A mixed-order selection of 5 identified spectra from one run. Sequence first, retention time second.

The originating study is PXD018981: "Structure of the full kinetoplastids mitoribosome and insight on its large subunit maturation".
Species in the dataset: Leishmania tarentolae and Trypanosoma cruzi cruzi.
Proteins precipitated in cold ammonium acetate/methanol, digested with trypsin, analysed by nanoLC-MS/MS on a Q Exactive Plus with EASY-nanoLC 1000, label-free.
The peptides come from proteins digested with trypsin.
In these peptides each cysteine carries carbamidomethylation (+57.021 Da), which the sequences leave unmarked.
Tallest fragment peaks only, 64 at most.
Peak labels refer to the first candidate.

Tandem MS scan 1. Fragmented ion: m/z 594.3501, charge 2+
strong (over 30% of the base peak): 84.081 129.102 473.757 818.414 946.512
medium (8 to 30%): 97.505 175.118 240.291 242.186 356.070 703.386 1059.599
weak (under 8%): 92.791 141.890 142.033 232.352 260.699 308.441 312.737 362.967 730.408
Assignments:
84.08 → immonium K-NH3
175.12 → y1
242.19 → b2
473.76 → y8²⁺
703.39 → y6
818.41 → y7
946.51 → y8
1059.60 → y9
Top hit: KIKN(+0.98)NMVALR
How sure: very strong
RT (min): 43.3

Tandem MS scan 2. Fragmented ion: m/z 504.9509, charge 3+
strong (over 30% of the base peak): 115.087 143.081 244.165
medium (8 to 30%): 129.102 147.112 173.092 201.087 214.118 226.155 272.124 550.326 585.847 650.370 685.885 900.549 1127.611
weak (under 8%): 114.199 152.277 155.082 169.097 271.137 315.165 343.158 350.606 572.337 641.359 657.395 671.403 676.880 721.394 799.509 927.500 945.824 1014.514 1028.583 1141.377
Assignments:
115.09 → a2
129.10 → y1-H2O
143.08 → b2
147.11 → y1
173.09 → AE-CO internal
201.09 → AE internal
214.12 → b3
226.16 → y2-H2O
244.17 → y2
271.14 → AAQ internal
272.12 → AAE internal
315.17 → a4
343.16 → b4
550.33 → y10²⁺
572.34 → y5
585.85 → y11²⁺
641.36 → y12-H2O²⁺
650.37 → y12²⁺
671.40 → y6
676.88 → y13-H2O²⁺
685.89 → y13²⁺
721.39 → y14²⁺
799.51 → y7
900.55 → y8
Top hit: AAAEAAQTKVQSIPK
How sure: very strong
RT (min): 49.8

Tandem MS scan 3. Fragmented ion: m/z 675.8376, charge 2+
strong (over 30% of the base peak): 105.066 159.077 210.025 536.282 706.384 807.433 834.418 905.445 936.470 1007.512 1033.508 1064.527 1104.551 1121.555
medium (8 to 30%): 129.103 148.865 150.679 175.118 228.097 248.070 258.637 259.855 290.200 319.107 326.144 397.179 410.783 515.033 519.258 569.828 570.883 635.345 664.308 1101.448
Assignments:
159.08 → b2
175.12 → y1
326.14 → b5-H2O
397.18 → b6-H2O
519.26 → y4-NH3
536.28 → y4
635.35 → y5
706.38 → y6
807.43 → y7
936.47 → y8
1007.51 → y9
1064.53 → y10
1121.56 → y11
Top hit: TGAGGAETAVPYTR
How sure: very strong
RT (min): 60.4

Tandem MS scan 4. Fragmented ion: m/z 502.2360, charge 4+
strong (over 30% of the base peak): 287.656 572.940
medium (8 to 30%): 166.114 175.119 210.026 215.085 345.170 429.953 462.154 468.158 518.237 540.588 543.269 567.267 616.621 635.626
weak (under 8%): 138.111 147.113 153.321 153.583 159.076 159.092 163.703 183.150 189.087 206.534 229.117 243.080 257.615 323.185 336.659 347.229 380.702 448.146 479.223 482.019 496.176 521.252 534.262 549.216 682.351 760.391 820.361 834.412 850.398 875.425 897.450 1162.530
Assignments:
159.08 → b2
166.11 → y2²⁺
175.12 → y1
287.66 → y4²⁺
336.66 → y5-NH3²⁺
345.17 → y5²⁺
518.24 → y9²⁺
540.59 → y14³⁺
572.94 → y15³⁺
616.62 → y16³⁺
635.63 → y17³⁺
682.35 → PLARED internal
850.40 → y15-NH3²⁺
Top hit: TGMPLAREDASGMN(+0.98)NERR
How sure: strong
Could also be: TGMPLAREDASGMNN(+0.98)ERR (very weak)
RT (min): 59.3

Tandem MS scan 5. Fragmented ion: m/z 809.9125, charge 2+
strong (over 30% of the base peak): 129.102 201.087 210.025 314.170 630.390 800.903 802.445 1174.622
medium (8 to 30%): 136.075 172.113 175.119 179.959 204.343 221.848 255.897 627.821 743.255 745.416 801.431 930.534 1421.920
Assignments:
175.12 → y1
201.09 → b2
314.17 → b3
630.39 → y5
745.42 → y6
800.90 → precursor-H2O²⁺
802.45 → y7
930.53 → y8
1174.62 → y10
Top hit: EAIMDEKGN(+0.98)LTLQR
How sure: strong
RT (min): 82.6